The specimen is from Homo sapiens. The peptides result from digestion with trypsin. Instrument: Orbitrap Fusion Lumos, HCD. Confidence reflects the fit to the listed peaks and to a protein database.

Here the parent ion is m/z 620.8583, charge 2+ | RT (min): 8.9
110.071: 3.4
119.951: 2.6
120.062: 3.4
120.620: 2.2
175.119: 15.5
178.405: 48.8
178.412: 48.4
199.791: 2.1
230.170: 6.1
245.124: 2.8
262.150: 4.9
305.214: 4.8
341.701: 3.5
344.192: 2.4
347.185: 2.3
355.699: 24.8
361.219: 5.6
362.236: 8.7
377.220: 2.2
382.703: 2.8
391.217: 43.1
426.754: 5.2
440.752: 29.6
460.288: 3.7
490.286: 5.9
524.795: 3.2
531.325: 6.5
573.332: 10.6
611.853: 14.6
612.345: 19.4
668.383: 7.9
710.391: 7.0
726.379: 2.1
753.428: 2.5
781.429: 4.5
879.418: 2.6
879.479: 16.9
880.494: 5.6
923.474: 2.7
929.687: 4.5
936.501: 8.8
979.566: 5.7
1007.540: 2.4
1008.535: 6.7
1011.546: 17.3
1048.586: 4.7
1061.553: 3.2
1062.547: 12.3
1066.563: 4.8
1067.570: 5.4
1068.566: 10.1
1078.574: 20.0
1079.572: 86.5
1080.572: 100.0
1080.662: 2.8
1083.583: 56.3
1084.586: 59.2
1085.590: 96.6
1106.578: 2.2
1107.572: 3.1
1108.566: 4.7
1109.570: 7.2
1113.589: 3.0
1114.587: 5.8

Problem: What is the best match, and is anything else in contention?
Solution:
* (+304.21)-GPNHAVVSR (prob. 99%)

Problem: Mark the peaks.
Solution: imm. H = 110.071, y1 = 175.119, y2-NH3 = 245.124, y2 = 262.150, whole tag = 305.214, y3-NH3 = 344.192, b4-NH3++ = 347.185, b4++ = 355.699, y3 = 361.219, b1 = 362.236, b5-NH3++ = 382.703, b5++ = 391.217, b6++ = 440.752, y4 = 460.288, b7++ = 490.286, b8-H2O++ = 524.795, y5 = 531.325, b3 = 573.332, precursor-H2O++ = 611.853, precursor-NH3++ = 612.345, y6 = 668.383, b4 = 710.391, a5 = 753.428, b5 = 781.429, y8 = 879.479, b6 = 880.494, b7 = 979.566, b8-H2O = 1048.586

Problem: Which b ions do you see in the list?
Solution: b1, b3, b4, b5, b6 and b7.

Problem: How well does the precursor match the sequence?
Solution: With a calculated m/z of 620.8577, the error comes to +1.0 ppm.